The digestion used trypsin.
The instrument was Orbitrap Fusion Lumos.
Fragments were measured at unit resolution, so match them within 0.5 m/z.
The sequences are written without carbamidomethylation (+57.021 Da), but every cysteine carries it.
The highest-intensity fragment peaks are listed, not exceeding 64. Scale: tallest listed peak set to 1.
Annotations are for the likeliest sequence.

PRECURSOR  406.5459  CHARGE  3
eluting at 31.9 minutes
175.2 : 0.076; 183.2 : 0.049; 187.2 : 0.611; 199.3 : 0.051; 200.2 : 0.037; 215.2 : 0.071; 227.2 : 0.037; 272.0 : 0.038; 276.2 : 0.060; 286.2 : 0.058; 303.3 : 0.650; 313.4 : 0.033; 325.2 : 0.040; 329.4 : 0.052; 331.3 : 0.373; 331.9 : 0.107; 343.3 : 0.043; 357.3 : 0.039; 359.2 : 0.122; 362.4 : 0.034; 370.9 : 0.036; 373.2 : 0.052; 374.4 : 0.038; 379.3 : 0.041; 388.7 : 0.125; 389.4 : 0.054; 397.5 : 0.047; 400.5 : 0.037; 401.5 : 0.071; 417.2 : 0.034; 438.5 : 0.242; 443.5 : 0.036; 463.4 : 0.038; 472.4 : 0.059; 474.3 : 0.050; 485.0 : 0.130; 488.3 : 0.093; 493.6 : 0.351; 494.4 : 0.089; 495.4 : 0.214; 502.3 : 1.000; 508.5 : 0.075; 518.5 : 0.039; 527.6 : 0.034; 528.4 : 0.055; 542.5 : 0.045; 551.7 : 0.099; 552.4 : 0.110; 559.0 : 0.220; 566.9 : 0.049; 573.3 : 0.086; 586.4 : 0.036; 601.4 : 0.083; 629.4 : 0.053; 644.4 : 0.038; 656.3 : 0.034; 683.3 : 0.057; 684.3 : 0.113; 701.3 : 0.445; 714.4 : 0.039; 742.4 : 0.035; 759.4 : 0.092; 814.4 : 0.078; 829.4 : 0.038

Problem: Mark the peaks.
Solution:
175.2  y1 +R
303.3  y2 +Q
331.3  y5^2 +SRD
388.7  y6^2 +D
438.5  y7^2 +V
502.3  y8^2 +Q
559.0  y9^2 +L
215.2  b2 +TL
343.3  b3 +Q
644.4  b6 +VDS
759.4  y6-17
187.2  a2

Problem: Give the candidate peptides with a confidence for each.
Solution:
1) TLQVDSRDQR, probability 99%

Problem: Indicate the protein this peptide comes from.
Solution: Protein bassoon isoform X1 (BSN, A0ABM5FKL8), residues 114 to 123.

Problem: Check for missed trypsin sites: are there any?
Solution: 1, namely after R7.

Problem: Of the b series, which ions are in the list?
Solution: b2, b3 and b6.